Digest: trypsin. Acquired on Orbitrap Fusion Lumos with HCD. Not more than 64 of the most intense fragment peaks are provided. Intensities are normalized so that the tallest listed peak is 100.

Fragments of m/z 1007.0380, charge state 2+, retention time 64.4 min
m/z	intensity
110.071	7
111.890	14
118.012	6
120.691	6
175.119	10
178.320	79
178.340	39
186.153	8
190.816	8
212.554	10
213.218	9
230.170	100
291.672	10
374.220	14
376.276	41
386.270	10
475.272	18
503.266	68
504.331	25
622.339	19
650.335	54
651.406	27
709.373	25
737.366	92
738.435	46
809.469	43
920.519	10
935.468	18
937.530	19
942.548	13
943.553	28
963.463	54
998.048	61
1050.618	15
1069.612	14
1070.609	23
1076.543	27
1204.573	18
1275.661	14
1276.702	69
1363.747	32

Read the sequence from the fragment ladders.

From precursor m/z 1007.0380 and charge 2+, the neutral mass comes to 2012.061 Da.

y series, C-terminal end first, starting from the mass of water plus a proton (19.018):
y1 376.276: +357.258 = K(+229.16)
y2 504.331: +128.055 = Q
y3 651.406: +147.075 = F
y4 738.435: +87.029 = S
y5 809.469: +71.034 = A
y6 937.530: +128.061 = Q
y7 1050.618: +113.088 = L/I
y9 1276.702: +226.084 = a gap, perhaps E + P
y10 1363.747: +87.045 = S
Interval from the last y ion to the full peptide (MH+): 649.32 = a gap (residues unknown)

Reading the b ions from the N-terminus, with a proton (1.007) as the start:
b2 374.220: +373.213 = a gap, perhaps G + S, after taking off the terminal +229.16
b3 503.266: +129.046 = E
b4 650.335: +147.069 = F
b5 737.366: +87.031 = S
b7 963.463: +226.097 = a gap, perhaps E + P
b8 1076.543: +113.080 = L/I

From these steps alone: [373.213 Da]EFS[226.097 Da]LQASFQK[TMT6plex]. L is written for L/I.

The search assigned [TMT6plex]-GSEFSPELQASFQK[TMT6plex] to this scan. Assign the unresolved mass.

373.213 Da is [TMT6plex]-GS, whose residues add up to 373.216.
226.097 Da is PE, whose residues add up to 226.095.
Peptide mass: 2012.062 Da (calculated).

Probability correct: 99%
Annotated peaks:
y1 376.276
y2 504.331
y3 651.406
y4 738.435
y5 809.469
y6 937.530
y7 1050.618
y9 1276.702
y10 1363.747
b2 374.220
b3 503.266
b4 650.335
b5 737.366
b7 963.463
b8 1076.543
b10 1275.661
y6-NH3 920.519
a3 475.272
a4 622.339
a5 709.373
a7 935.468
prec-H2O^2 998.048
tag ion 230.170